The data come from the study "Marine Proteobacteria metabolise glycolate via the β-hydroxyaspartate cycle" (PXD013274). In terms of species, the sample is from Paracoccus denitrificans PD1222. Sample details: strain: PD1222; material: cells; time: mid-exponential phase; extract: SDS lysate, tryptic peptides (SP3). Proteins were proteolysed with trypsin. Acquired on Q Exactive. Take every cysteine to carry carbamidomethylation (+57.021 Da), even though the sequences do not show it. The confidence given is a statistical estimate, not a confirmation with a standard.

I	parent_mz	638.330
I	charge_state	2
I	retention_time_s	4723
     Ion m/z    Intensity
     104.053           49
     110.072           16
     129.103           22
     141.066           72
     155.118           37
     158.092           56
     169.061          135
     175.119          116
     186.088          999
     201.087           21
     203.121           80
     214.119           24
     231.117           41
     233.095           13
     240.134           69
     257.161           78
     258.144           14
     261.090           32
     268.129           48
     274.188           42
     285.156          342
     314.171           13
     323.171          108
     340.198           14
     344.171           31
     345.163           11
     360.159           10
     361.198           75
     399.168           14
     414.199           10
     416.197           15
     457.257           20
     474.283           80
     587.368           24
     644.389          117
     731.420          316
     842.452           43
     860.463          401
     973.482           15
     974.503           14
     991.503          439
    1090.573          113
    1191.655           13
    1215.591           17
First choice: ANVMESGILWR 0.99
PTMs: none
Molecular formula: C56H90N16O16S
Intensity explained: 90%
Bonds covered: 9 of 10
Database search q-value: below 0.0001
From protein: 3-isopropylmalate dehydrogenase (leuB, A1AZ60)
Taxon: Paracoccus denitrificans
Precursor neutral mass: 1274.645 Da
Order not fixed by the main ion series: A1-N2
Fragment ions: b2 = 186.088, y8 = 991.503, y7 = 860.463, b3 = 285.156, y6 = 731.420, b2-17 = 169.061, y5 = 644.389, y1 = 175.119, y9 = 1090.573, y3 = 474.283, int VM-28 = 203.121, a3 = 257.161, y2 = 361.198, int SGI-18 = 240.134, a2 = 158.092, M immonium = 104.053, b3-17 = 268.129, y7-18 = 842.452, int VM = 231.117, int ME = 261.090, y2-17 = 344.171, int NV = 214.119, y4 = 587.368, y3-17 = 457.257, b4 = 416.197, int SGI = 258.144, b4-17 = 399.168, int ME-28 = 233.095, int VME = 360.159